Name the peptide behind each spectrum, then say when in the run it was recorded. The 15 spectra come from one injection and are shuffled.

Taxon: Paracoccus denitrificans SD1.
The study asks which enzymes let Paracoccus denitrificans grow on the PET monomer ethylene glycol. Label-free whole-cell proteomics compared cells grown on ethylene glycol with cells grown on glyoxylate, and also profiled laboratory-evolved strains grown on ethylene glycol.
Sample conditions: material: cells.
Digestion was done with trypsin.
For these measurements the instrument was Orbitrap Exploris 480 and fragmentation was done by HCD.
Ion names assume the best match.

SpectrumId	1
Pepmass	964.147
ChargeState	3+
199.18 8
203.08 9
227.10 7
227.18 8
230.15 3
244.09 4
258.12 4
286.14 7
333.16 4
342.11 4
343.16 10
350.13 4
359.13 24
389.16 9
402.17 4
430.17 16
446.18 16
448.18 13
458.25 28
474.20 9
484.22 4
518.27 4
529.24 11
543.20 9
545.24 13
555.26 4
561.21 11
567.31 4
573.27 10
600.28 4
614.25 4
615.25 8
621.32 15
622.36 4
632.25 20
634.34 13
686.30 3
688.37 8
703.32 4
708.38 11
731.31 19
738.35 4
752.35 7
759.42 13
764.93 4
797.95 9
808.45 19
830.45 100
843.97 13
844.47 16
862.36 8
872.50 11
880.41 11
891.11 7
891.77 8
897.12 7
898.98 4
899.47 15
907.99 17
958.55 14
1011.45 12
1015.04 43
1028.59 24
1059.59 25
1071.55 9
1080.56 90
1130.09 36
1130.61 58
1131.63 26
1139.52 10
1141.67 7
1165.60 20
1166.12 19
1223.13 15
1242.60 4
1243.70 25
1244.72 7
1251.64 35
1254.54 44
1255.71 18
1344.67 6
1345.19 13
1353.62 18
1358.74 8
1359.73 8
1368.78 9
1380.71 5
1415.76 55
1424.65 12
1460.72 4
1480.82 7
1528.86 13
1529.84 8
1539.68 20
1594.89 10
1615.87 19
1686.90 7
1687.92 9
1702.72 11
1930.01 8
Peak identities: b2 (203.08), int. TK (230.15), int. DQ (244.09), int. AW (258.12), int. DAV (286.14), int. VDQ (343.16), int. WGD (359.13), b3 (389.16), int. AWGD (430.17), b4 (446.18), int. MVDQ (474.20), b5-H2O (543.20), b5 (561.21), b6-H2O (614.25), y12++ (622.36), b6 (632.25), y6 (634.34), a7 (703.32), y14++ (708.38), b7 (731.31), y15++ (764.93), y16++ (808.45), y8 (830.45), y17++ (843.97), y17++ 13C (844.47), b8 (862.36), y18-H2O++ (898.98), y18-NH3++ (899.47), y18++ (907.99), y9 (958.55), y20++ (1015.04), y10 (1059.59), y21-H2O++ (1071.55), y21++ (1080.56), y22++ (1130.09), y23++ (1165.60), y24++ (1223.13), y12 (1243.70), y25++ (1251.64), y26++ (1344.67), y13 (1358.74), y14 (1415.76), y15 (1528.86), y16 (1615.87), y17 (1686.90), y19 (1930.01)
Assignment: MAWGDAVMVDQASIGDIATKPVGTGPFR (prob. 99%)
Probable second peptide in the scan: LLYDAVDQMQMYPWR [z=2] - b2 (227.18), y3 (458.25), y4 (621.32), y5 (752.35), y6 (880.41), y7 (1011.45), y9 (1254.54), y10 (1353.62), y11 (1424.65), y12 (1539.68), y13 (1702.72)
Retention time: 89.5 min

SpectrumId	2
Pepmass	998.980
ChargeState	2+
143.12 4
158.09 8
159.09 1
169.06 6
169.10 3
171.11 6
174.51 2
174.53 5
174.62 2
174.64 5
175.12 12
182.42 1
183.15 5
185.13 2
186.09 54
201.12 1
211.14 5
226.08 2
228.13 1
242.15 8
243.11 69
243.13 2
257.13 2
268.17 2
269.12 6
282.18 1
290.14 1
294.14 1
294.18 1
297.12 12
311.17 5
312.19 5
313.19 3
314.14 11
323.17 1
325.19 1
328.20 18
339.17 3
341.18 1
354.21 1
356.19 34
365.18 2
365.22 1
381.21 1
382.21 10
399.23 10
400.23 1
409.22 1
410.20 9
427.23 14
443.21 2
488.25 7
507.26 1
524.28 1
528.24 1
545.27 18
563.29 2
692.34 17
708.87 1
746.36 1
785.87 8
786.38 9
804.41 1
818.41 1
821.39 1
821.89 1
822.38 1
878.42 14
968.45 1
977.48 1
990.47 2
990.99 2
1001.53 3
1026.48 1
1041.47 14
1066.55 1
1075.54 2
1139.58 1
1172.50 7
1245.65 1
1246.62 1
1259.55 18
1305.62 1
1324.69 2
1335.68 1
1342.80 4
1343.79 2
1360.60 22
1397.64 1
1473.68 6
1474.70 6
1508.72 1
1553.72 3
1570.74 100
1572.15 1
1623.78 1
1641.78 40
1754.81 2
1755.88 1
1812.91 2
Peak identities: int. GI-CO (143.12), a2 (158.09), imm(W) (159.09), b2-NH3 (169.06), int. AP (169.10), int. GI (171.11), y1 (175.12), int. PL-CO (183.15), int. IA (185.13), b2 (186.09), int. PL (211.14), b3-NH3 (226.08), int. AGI (242.15), b3 (243.11), int. IAP (282.18), y2 (290.14), int. PLT-H2O (294.18), int. PLT (312.19), int. AGIA (313.19), a4 (328.20), b4-NH3 (339.17), b4 (356.19), a5 (399.23), b5-H2O (409.22), b5-NH3 (410.20), b5 (427.23), y4 (488.25), b6-NH3 (507.26), b6 (524.28), y5-NH3 (528.24), y5 (545.27), y6 (692.34), y13++ (785.87), y13++ 13C (786.38), y14++ (821.39), y14++ 13C (821.89), y7 (878.42), parent-NH3++ (990.47), y8 (1041.47), y10 (1259.55), b12 (1305.62), y11 (1360.60), y12 (1473.68), y13-NH3 (1553.72), y13 (1570.74), y14-H2O (1623.78), y14 (1641.78)
Assignment: NAGIAPLTSMYWFGPTDR (prob. 99%)
Retention time: 96.9 min

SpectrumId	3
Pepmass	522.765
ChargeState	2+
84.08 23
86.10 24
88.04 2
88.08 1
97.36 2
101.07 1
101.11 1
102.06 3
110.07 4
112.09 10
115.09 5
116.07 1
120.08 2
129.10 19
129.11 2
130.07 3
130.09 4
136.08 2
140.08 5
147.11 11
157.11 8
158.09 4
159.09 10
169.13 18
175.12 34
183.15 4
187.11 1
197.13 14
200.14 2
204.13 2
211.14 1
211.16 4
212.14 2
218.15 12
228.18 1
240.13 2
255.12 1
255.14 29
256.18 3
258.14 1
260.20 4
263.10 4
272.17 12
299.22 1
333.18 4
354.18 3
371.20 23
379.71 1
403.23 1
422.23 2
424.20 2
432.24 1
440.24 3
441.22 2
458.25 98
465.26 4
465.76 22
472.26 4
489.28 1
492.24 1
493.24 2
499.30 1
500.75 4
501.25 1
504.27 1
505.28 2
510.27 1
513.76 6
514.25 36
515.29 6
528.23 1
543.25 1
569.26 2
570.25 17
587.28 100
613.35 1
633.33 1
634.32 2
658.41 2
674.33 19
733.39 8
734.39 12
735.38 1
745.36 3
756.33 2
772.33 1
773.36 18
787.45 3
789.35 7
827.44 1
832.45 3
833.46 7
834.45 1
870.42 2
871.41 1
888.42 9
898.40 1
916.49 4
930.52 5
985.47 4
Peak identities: imm(D) (88.04), imm(R-NH3) (112.09), a1 (129.11), y1-H2O (157.11), y1-NH3 (158.09), imm(W) (159.09), y1 (175.12), a2 (228.18), y2-NH3 (255.14), b2 (256.18), y2 (272.17), b3-NH3 (354.18), b3 (371.20), y3-H2O (440.24), y3-NH3 (441.22), y3 (458.25), b4 (472.26), parent-H2O++ (513.76), parent-NH3++ (514.25), b5-H2O (569.26), b5-NH3 (570.25), b5 (587.28), y5 (674.33), a6 (745.36), b6-NH3 (756.33), y6-NH3 (772.33), b6 (773.36), y6 (789.35), b7 (870.42), y7 (888.42)
Assignment: RVDTDWPR (prob. 99%)
Probable second peptide in the scan: KEELLVDAK [z=2] - y1 (147.11), y2 (218.15), b2 (258.14), y3 (333.18), y6 (658.41), y7 (787.45), y8 (916.49)
Retention time: 25.1 min

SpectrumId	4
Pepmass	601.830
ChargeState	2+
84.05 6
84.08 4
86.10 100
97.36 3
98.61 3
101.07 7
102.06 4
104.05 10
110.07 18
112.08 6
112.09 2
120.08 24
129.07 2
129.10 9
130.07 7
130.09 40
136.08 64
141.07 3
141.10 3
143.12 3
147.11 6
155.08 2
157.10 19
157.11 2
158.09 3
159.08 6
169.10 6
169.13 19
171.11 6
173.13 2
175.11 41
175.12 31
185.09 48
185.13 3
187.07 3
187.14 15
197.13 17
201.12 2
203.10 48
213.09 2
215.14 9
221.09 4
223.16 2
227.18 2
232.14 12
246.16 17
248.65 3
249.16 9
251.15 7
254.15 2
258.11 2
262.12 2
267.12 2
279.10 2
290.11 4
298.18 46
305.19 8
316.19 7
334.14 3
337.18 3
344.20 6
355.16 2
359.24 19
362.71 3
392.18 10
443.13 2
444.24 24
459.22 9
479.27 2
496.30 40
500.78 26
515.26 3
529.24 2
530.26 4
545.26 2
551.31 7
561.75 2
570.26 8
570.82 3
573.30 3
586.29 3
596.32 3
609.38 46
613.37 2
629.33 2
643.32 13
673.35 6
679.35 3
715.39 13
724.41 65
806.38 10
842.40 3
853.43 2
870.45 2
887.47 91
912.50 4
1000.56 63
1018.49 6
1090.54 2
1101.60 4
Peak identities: imm(L/I) (86.10), imm(H) (110.07), imm(R-NH3) (112.09), imm(Y) (136.08), y1-H2O (157.11), y1-NH3 (158.09), a2 (175.11), y1 (175.12), b2-H2O (185.09), int. LA (185.13), int. TL-CO (187.14), int. TL-H2O (197.13), b2 (203.10), int. TL (215.14), int. LH-CO (223.16), y2 (246.16), int. LH (251.15), int. YD (279.10), b3-H2O (298.18), y5++ (305.19), b3 (316.19), y3 (359.24), y6++ (362.71), int. LYD (392.18), y7++ (444.24), y4-NH3 (479.27), y4 (496.30), y8++ (500.78), int. YDLH (529.24), y9++ (551.31), y5 (609.38), y6 (724.41), y7-NH3 (870.45), y7 (887.47), y8 (1000.56), y9 (1101.60)
Assignment: TTLYDLHLAR (prob. 99%)
Retention time: 50.8 min

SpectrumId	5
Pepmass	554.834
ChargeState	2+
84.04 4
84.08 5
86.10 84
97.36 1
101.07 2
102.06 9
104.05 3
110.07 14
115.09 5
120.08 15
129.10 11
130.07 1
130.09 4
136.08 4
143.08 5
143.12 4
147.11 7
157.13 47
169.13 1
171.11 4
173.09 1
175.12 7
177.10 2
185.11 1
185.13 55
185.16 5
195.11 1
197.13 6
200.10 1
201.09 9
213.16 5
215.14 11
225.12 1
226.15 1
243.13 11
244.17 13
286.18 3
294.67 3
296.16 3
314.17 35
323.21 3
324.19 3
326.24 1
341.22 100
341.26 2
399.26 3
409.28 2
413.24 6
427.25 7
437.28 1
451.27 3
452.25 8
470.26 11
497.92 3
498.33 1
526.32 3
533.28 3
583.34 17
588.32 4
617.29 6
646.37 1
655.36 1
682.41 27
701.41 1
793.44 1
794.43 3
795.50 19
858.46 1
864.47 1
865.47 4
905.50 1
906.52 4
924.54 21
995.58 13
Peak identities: imm(E-H2O) (84.04), imm(K-NH3) (84.08), imm(L/I) (86.10), imm(E) (102.06), y1-H2O (129.10), y1-NH3 (130.09), y1 (147.11), a2 (157.13), int. AE-CO (173.09), b2 (185.13), int. LV-CO (185.16), int. PP (195.11), int. AE (201.09), int. LV (213.16), int. EL-CO (215.14), int. EL-H2O (225.12), y2-H2O (226.15), int. EL (243.13), y2 (244.17), a3 (286.18), b3-H2O (296.16), b3 (314.17), y3-H2O (323.21), y3-NH3 (324.19), int. LVI (326.24), y3 (341.22), a4 (399.26), int. AELV (413.24), b4 (427.25), y4-H2O (452.25), y4 (470.26), a5 (498.33), b5 (526.32), y5 (583.34), y6 (682.41), y7 (795.50), y8-H2O (906.52), y8 (924.54), y9 (995.58)
Assignment: LAELVIEPPK (prob. 99%)
Retention time: 58.5 min

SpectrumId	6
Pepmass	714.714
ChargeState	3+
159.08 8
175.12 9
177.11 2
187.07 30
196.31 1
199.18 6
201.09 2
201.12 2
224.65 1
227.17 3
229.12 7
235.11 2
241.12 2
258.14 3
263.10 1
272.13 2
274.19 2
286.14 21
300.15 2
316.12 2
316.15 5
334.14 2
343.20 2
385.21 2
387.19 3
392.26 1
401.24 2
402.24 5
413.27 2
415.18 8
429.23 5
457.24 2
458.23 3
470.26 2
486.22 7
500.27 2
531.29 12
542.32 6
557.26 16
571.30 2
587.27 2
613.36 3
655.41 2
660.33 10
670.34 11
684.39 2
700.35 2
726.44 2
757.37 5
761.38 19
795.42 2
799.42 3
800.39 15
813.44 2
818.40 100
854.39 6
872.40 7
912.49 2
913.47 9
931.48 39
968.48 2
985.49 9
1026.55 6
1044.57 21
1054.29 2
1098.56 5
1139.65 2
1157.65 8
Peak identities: a2 (159.08), y1 (175.12), b2 (187.07), int. II-CO (199.18), int. EA (201.09), int. LS (201.12), int. II (227.17), int. VE (229.12), a3 (258.14), int. EAA (272.13), y2 (274.19), b3 (286.14), int. AVE (300.15), int. LSD (316.15), int. AALS (343.20), a4 (387.19), y3 (402.24), b4 (415.18), int. LSDI (429.23), y8-H2O++ (457.24), a5 (458.23), b5 (486.22), y4 (531.29), b6 (557.26), y5 (660.33), b7 (670.34), b8 (757.37), y6 (761.38), y7-H2O (800.39), y7 (818.40), b9-H2O (854.39), b9 (872.40), y8-H2O (913.47), y8 (931.48), b10 (985.49), y9-H2O (1026.55), y9 (1044.57), b11 (1098.56), y10-H2O (1139.65), y10 (1157.65)
Assignment: DAVEAALSDIILLGTEEQVR (prob. 99%)
Retention time: 117.2 min

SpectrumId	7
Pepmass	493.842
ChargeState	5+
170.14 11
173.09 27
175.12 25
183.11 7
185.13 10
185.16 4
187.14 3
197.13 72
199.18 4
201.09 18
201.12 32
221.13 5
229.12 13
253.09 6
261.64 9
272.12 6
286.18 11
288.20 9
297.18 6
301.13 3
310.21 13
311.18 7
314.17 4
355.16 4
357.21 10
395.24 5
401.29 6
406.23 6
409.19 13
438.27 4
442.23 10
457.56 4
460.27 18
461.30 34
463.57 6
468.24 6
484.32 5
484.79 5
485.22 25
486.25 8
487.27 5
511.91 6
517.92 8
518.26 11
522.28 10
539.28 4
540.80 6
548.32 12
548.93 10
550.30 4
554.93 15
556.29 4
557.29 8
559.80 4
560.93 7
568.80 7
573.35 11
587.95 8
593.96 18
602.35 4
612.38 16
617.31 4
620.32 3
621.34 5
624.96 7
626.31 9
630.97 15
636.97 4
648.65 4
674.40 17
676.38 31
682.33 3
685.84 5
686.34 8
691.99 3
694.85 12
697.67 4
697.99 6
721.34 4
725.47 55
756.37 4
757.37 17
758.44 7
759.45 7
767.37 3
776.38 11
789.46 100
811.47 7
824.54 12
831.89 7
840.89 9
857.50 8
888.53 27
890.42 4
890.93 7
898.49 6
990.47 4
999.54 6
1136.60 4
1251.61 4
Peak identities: b2 (173.09), y1 (175.12), int. AEA (272.12), b3 (286.18), int. LAE (314.17), b4 (357.21), y6++ (406.23), y3 (460.27), y11+++ (463.57), b5-H2O (468.24), b5 (486.25), y12+++ (517.92), y12+++ 13C (518.26), b6-H2O (539.28), b6 (557.29), y9-H2O++ (559.80), y13+++ (560.93), y9++ (568.80), y4 (573.35), y14+++ (593.96), y10-H2O++ (617.31), y10++ (626.31), y15+++ (636.97), y5 (674.40), y11-H2O++ (685.84), b7 (686.34), y11++ (694.85), y12-H2O++ (767.37), y12++ (776.38), y13-H2O++ (831.89), y13++ (840.89), y14++ (890.42), y14++ 13C (890.93), y7 (898.49), y16++ (990.47), y8 (999.54), y9 (1136.60), y10 (1251.61)
Assignment: TALAEAEVEYHDHTSHTIWVR (prob. 99%)
Retention time: 56.9 min

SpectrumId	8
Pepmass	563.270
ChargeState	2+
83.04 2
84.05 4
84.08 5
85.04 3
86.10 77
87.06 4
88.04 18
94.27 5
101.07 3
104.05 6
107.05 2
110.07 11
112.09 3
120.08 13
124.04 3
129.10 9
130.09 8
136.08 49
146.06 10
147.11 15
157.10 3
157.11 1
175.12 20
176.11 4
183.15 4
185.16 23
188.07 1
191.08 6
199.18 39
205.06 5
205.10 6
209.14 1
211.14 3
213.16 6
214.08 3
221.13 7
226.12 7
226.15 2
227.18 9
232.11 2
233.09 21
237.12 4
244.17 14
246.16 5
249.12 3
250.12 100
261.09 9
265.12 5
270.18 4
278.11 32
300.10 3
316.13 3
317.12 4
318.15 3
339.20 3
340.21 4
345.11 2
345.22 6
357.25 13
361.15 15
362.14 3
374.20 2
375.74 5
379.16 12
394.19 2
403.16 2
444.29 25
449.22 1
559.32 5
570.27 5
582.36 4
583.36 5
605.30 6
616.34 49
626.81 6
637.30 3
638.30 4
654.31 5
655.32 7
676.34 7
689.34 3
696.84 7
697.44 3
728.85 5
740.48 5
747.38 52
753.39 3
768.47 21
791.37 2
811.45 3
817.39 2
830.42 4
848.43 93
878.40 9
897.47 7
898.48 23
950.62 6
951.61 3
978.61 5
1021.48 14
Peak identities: a1 (87.06), imm(D) (88.04), imm(M) (104.05), imm(R-NH3) (112.09), imm(Y) (136.08), y1-H2O (157.11), y1 (175.12), int. YT-CO (237.12), y2 (246.16), a2 (250.12), b2-NH3 (261.09), int. YT (265.12), int. VVA (270.18), b2 (278.11), y3 (345.22), b3-H2O (361.15), b3-NH3 (362.14), y7++ (374.20), b3 (379.16), int. MGDV (403.16), y4 (444.29), y5 (559.32), y6 (616.34), y7 (747.38), y8-H2O (830.42), y8 (848.43)
Assignment: NYTMGDVVAR (prob. 99%)
Probable second peptide in the scan: RQVVLTAPIK [z=2] - y1 (147.11), y3 (357.25), b6 (697.44), b7 (768.47), b9 (978.61)
Retention time: 35.0 min

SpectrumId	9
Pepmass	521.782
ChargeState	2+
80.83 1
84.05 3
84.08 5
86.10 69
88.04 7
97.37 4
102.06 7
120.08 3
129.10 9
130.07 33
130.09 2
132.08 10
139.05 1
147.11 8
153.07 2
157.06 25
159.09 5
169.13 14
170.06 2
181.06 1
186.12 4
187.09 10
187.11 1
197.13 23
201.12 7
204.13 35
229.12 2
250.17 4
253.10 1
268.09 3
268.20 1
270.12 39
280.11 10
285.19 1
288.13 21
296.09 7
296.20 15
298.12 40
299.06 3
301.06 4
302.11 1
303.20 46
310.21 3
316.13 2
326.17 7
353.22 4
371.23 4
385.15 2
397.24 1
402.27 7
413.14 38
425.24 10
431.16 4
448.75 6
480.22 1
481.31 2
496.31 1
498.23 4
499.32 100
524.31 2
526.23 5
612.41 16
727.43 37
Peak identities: imm(E-H2O) (84.05), imm(K-NH3) (84.08), imm(L/I) (86.10), imm(D) (88.04), a1 (102.06), y1-H2O (129.10), y1-NH3 (130.09), y1 (147.11), imm(W) (159.09), int. PV-CO (169.13), y2-H2O (186.12), y2-NH3 (187.11), int. PV (197.13), int. DL-CO (201.12), y2 (204.13), int. DL (229.12), y5++ (250.17), y3-H2O (285.19), a2 (288.13), int. PVV (296.20), b2-H2O (298.12), int. WD (302.11), y3 (303.20), int. LPV (310.21), b2 (316.13), int. DLP (326.17), int. PVVG (353.22), y4 (402.27), b3-H2O (413.14), int. DLPV (425.24), b3 (431.16), y8-NH3++ (448.75), y5 (499.32), b4-H2O (526.23), y6 (612.41), y7 (727.43)
Assignment: EWDLPVVGK (prob. 99%)
Retention time: 66.5 min

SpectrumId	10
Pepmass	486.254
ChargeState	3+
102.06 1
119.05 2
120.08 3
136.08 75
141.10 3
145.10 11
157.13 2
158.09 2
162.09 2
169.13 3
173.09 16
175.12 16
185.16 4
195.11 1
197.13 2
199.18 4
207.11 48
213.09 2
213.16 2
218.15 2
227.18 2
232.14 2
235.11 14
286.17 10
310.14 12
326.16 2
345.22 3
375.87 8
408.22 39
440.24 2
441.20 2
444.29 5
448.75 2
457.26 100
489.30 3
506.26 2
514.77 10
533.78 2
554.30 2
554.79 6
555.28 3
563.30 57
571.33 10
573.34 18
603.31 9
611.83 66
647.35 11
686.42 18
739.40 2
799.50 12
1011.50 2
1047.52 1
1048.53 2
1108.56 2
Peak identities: imm(Y) (136.08), y1-NH3 (158.09), y1 (175.12), int. PP (195.11), a2 (207.11), int. PD (213.09), b2 (235.11), int. PPD (310.14), y8+++ (375.87), y9+++ (408.22), y6-NH3++ (448.75), y6++ (457.26), y7-NH3++ (506.26), y7++ (514.77), y4-NH3 (554.30), y8-NH3++ (554.79), y8++ (563.30), y4 (571.33), y9-NH3++ (603.31), y9++ (611.83), y10++ (647.35)
Assignment: YAPPDWRPWLR (prob. 99%)
Retention time: 68.5 min

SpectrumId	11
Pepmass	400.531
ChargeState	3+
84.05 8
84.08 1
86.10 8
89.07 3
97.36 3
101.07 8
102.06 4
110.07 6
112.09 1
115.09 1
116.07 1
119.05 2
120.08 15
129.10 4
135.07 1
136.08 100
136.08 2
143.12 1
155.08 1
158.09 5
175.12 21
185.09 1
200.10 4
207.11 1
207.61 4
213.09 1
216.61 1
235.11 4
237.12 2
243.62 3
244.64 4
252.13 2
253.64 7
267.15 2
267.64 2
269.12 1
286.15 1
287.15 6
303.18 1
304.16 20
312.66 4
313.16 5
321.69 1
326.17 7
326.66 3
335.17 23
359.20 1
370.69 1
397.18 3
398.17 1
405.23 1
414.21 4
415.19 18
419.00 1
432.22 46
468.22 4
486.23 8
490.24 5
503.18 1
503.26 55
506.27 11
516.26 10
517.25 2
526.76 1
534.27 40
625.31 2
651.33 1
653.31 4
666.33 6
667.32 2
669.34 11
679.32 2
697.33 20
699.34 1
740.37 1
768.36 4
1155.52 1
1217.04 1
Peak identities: imm(E-H2O) (84.05), imm(Q) (101.07), imm(E) (102.06), imm(R-NH3) (112.09), imm(F) (120.08), imm(Y) (136.08), y1-NH3 (158.09), y1 (175.12), int. AQ (200.10), int. YA-CO (207.11), y3-H2O++ (207.61), y3++ (216.61), int. YA (235.11), y4-NH3++ (243.62), y4++ (252.13), b4++ (267.64), y2-H2O (286.15), b2-NH3 (287.15), y2 (304.16), a3 (405.23), y3-H2O (414.21), y3-NH3 (415.19), y3 (432.22), y4-NH3 (486.23), y4 (503.26), a4 (506.27), b4-H2O (516.26), y8++ (526.76), b4 (534.27), y5 (666.33), a5 (669.34), b5-H2O (679.32), b5 (697.33), a6 (740.37), b6 (768.36)
Assignment: FRETYAQER (prob. 99%)
Retention time: 14.9 min

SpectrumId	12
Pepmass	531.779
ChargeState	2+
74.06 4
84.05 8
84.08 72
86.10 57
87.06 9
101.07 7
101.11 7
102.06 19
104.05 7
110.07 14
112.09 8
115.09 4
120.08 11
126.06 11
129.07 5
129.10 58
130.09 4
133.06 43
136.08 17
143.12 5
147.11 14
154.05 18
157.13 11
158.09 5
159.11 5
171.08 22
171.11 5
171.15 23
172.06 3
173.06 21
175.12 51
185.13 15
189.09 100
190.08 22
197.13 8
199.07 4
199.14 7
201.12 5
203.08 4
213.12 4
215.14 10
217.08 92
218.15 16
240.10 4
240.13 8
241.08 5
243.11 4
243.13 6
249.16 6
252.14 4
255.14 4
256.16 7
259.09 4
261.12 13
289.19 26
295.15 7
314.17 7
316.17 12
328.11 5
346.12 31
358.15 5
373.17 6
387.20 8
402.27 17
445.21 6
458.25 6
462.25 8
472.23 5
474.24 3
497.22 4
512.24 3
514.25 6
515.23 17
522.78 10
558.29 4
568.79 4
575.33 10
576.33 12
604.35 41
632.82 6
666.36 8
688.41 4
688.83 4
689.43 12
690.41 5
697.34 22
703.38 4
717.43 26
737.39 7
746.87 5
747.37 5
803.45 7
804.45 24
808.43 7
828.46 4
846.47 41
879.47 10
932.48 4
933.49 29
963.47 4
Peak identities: imm(E-H2O) (84.05), imm(K-NH3) (84.08), imm(L/I) (86.10), imm(K) (101.11), imm(E) (102.06), imm(M) (104.05), y1-H2O (129.10), y1-NH3 (130.09), y1 (147.11), a2 (189.09), b2-H2O (199.07), y2-NH3 (201.12), b2 (217.08), y2 (218.15), int. IAA (256.16), y3 (289.19), int. ELA (314.17), int. LAM (316.17), b3-H2O (328.11), b3 (346.12), int. AMIA (387.20), y4 (402.27), int. ELAM (445.21), y6 (604.35), y7 (717.43), y8-H2O (828.46), y8 (846.47)
Assignment: SEELAMIAAK (prob. 99%)
Retention time: 43.2 min

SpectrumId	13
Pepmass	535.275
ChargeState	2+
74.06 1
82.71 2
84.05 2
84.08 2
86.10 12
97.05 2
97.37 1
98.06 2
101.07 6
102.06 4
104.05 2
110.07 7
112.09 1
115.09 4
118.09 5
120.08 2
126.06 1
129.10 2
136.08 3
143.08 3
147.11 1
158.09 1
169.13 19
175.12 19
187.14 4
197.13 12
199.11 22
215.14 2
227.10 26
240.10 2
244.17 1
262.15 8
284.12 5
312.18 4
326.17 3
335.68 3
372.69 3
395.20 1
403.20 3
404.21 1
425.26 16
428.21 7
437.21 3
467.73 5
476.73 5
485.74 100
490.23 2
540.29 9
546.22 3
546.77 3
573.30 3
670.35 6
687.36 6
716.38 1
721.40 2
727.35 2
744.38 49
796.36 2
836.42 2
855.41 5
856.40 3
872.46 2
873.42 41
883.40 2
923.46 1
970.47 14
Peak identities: imm(E-H2O) (84.05), imm(L/I) (86.10), imm(E) (102.06), imm(H) (110.07), imm(R-NH3) (112.09), imm(F) (120.08), y1-NH3 (158.09), a2 (169.13), y1 (175.12), b2 (197.13), int. PE-CO (199.11), int. PE (227.10), int. PEG (284.12), y2 (312.18), b3 (326.17), y6++ (372.69), y3 (425.26), y7-H2O++ (428.21), y7++ (437.21), y8-H2O++ (476.73), y8++ (485.74), y4 (540.29), int. PEGFD (546.22), y5 (687.36), y6-NH3 (727.35), y6 (744.38), y7-H2O (855.41), y7-NH3 (856.40), y7 (873.42), y8 (970.47)
Assignment: VPEGFDLHR (prob. 99%)
Retention time: 32.9 min

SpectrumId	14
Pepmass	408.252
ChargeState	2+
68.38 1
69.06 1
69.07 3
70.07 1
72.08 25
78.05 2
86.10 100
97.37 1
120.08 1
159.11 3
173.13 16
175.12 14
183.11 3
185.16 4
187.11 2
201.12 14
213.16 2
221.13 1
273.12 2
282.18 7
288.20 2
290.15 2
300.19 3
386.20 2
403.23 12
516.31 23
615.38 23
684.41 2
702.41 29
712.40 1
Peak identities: imm(V) (72.08), imm(L/I) (86.10), int. SV-CO (159.11), a2 (173.13), y1 (175.12), b2-H2O (183.11), int. VL-CO (185.16), int. SV (187.11), b2 (201.12), int. VL (213.16), y2-NH3 (273.12), b3-H2O (282.18), y2 (290.15), b3 (300.19), y3-NH3 (386.20), y3 (403.23), y4 (516.31), y5 (615.38), y6-H2O (684.41), y6 (702.41)
Assignment: ISVLIDR (prob. 99%)
Retention time: 41.6 min

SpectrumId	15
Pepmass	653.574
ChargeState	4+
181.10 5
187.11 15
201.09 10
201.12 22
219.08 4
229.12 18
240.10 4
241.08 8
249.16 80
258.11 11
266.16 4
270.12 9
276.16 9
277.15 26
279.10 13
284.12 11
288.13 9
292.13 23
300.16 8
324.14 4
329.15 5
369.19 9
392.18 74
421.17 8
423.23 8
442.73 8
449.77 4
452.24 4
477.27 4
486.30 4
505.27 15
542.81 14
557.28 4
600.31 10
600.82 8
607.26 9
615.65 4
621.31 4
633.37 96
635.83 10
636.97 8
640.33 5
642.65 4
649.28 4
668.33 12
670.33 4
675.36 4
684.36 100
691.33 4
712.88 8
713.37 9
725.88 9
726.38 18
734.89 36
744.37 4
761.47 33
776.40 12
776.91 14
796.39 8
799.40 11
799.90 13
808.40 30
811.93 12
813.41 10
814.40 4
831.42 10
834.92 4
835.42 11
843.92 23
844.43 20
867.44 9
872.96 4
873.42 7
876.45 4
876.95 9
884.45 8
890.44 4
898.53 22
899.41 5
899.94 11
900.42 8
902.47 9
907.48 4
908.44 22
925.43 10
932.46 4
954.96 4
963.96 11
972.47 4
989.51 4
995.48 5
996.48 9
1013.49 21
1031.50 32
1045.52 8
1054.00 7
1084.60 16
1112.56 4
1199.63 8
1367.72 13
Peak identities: int. EA (201.09), int. DL-CO (201.12), int. AM(+15.99) (219.08), int. DL (229.12), int. QE-H2O (240.10), a2 (249.16), int. QE (258.11), int. HK (266.16), b2 (277.15), int. YD (279.10), int. PAD (284.12), int. YQ (292.13), int. WH (324.14), int. QEA (329.15), b3 (392.18), int. YQE (421.17), y3 (423.23), y7++ (449.77), a4 (477.27), b4 (505.27), y8++ (542.81), y9++ (600.31), int. PADWH (607.26), y5 (633.37), y10++ (635.83), a5 (640.33), b5 (668.33), y11-H2O++ (675.36), y11++ (684.36), y12-H2O++ (725.88), y12-NH3++ (726.38), y12++ (734.89), y6 (761.47), y13-CH4SO++ (776.40), y13-CH4SO++ 13C (776.91), b6 (796.39), y13-H2O++ (799.40), y13-NH3++ (799.90), y13++ (808.40), y14-CH4SO++ (811.93), y14-H2O++ (834.92), y14-NH3++ (835.42), y14++ (843.92), y15-CH4SO++ (876.45), y7 (898.53), y15-NH3++ (899.94), y15++ (908.44), b7 (925.43), y16-NH3++ (963.96), y16++ (972.47), b8 (996.48), y17++ (1054.00), y8 (1084.60), y9 (1199.63), y11 (1367.72)
Assignment: LYDLYQEAM(+15.99)TPADWHKPIFTR (prob. 99%)
Retention time: 72.6 min